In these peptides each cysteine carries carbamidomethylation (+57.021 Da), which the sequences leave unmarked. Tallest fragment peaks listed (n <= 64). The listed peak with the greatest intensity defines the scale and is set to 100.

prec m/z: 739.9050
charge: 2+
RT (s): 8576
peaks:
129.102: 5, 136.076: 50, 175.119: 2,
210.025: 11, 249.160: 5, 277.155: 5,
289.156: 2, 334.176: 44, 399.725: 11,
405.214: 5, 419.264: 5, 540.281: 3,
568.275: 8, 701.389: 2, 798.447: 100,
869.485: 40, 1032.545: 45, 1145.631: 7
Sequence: IGYLYAPPQTLSR, 99%
Monoisotopic mass: 1477.7929 Da
Mass error: +1.7 ppm
Explained intensity: 89%
Bond coverage: 6 of 12
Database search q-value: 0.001
Protein's organism: Pseudomonas putida
Observed mass: 1477.795 Da
Peak identities:
y7	798.447
imm Y	136.076
y9	1032.545
b3	334.176
y8	869.485
y7++	399.725
y10	1145.631
internal YL	277.155
internal YL-CO	249.160
y1	175.119
y6	701.389

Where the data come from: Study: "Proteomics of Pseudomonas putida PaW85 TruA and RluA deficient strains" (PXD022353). The sample comes from Pseudomonas putida KT2440. Conditions of this sample: strain: PaW85 (KT2440 isogenic); material: whole cells; genotype: truA deletion; medium: M9 glucose + casamino acids; time: mid-log phase. Peptides were produced with trypsin as the protease. MS instrument: LTQ Orbitrap XL.